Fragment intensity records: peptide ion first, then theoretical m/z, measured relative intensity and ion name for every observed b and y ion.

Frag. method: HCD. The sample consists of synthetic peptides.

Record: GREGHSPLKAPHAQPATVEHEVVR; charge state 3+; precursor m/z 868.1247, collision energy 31
175.119 4 y1
214.130 1 b2
343.172 1 b3
361.172 1 b7^2
373.256 3 y3
481.762 1 b9^2
502.298 1 y4
517.281 3 b10^2
537.253 3 b5
565.807 1 b11^2
568.807 3 y10^2
624.285 4 b6
634.336 6 b12^2
639.357 4 y5
668.354 1 y12^2
669.855 7 b13^2
733.884 14 b14^2
736.884 2 y13^2
768.400 3 y6
782.411 1 b15^2
785.410 5 y14^2
817.929 1 b16^2
820.929 1 y15^2
834.422 3 b8
867.468 2 y7
868.453 100 b17^2
962.517 6 b9
968.516 2 y8
982.508 1 b19^2
1033.554 8 b10
1033.561 8 y19^2
1039.553 2 y9
1136.606 29 y10
1264.664 5 y11
1267.665 1 b12
1335.702 6 y12
1338.703 1 b13
1472.760 2 y13
1569.813 1 y14

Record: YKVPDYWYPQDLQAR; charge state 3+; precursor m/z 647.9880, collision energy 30
175.119 3 y1
246.156 2 y2
292.166 6 b2
374.215 4 y3
391.234 6 b3
414.222 53 y7^2
476.732 3 b7^2
487.299 11 y4
495.754 8 y8^2
558.263 1 b8^2
602.326 19 y5
670.325 1 y10^2
730.384 16 y6
766.377 7 b6
776.365 2 y12^2
827.437 100 y7
884.422 2 b14^2
952.456 19 b7
990.500 10 y8
1115.520 6 b8
1176.580 1 y9

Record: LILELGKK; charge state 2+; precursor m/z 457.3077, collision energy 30
147.113 3 y1
227.175 27 b2
275.208 3 y2
332.229 7 y3
340.259 2 b3
344.224 6 y6^2
400.766 4 y7^2
445.313 14 y4
469.302 2 b4
574.356 16 y5
687.440 100 y6
800.524 14 y7